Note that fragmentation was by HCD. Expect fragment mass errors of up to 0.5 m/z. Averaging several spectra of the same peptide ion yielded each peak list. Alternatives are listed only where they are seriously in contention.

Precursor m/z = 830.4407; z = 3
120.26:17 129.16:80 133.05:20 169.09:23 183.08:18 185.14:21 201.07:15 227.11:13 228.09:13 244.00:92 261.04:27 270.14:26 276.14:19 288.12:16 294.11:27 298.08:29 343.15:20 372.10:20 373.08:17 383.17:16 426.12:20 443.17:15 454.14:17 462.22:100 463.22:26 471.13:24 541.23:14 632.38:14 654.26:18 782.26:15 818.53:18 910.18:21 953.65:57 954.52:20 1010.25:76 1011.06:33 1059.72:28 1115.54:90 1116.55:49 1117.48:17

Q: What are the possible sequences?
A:
  GADQVLSSLLDFKPAEWGLPAFK: 99%

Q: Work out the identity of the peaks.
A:
y4 462.22
b3 244.00
y10 1115.54
b2 129.16
y18²⁺ 1010.25
y17²⁺ 953.65
y10 M+1 1116.55
y19²⁺ 1059.72
y2 294.11
y4 M+1 463.22
b5 471.13
y16²⁺ 910.18
b4 372.10
y2-H2O 276.14
y3²⁺ 183.08
y7 818.53
b7-NH3 654.26
b5-NH3 454.14
y5²⁺ 288.12
a5 443.17
y6 632.38
b11-H2O²⁺ 541.23

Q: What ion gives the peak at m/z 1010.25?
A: mz=1010.25; ion=y18²⁺; description=the last 18 residues (LSSLLDFKPAEWGLPAFK), charge 2+